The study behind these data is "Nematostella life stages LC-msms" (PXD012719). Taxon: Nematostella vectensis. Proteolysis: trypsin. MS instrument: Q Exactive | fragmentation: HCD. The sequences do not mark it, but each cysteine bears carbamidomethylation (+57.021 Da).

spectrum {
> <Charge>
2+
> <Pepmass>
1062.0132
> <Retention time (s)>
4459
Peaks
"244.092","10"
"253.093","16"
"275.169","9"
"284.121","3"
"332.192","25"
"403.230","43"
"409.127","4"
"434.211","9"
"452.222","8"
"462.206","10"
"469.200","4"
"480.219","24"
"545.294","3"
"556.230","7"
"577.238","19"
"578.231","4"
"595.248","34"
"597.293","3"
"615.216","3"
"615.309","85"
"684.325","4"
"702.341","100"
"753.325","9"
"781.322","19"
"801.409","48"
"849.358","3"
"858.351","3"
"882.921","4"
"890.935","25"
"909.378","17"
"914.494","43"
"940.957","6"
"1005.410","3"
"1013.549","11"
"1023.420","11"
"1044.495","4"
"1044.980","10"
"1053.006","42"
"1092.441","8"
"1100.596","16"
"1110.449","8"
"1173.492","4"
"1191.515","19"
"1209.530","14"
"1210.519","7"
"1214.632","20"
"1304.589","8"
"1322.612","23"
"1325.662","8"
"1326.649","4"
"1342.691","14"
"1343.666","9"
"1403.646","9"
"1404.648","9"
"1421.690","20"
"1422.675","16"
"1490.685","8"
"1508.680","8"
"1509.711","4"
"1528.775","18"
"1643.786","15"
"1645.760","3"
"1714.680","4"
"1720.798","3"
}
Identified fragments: 275.169 = y3, 332.192 = y4, 403.230 = y5, 615.309 = y7, 702.341 = y8, 801.409 = y9, 914.494 = y10, 1013.549 = y11, 1100.596 = y12, 1214.632 = y13, 1342.691 = y14, 1528.775 = y15, 1643.786 = y16, 890.935 = y17++, 244.092 = b2, 480.219 = b4, 595.248 = b5, 781.322 = b6, 909.378 = b7, 1023.420 = b8, 1110.449 = b9, 1209.530 = b10, 1322.612 = b11, 1421.690 = b12, 1720.798 = b15, 597.293 = y7-H2O, 684.325 = y8-H2O, 1325.662 = y14-NH3, 462.206 = b4-H2O, 577.238 = b5-H2O, 578.231 = b5-NH3, 1005.410 = b8-H2O, 1092.441 = b9-H2O, 1191.515 = b10-H2O, 1304.589 = b11-H2O, 1403.646 = b12-H2O, 1404.648 = b12-NH3, 1490.685 = b13-H2O, 452.222 = a4, 1053.006 = precursor-H2O++, 253.093 = internal HD, 284.121 = internal PDA
Peptide matches:
- ENVHDWQNSVIVSPDAGGAK: almost certain
Formula: C91H139N27O32; Matched intensity: 87%; Bonds covered: 15 of 19; Protein: ribose-phosphate diphosphokinase (NEMVEDRAFT_v1g180130, A7RNC7); Position in protein: 157-176; Measured neutral mass: 2122.012 Da; Residues the ladder does not order: E1-N2, P14-D15, G18-K20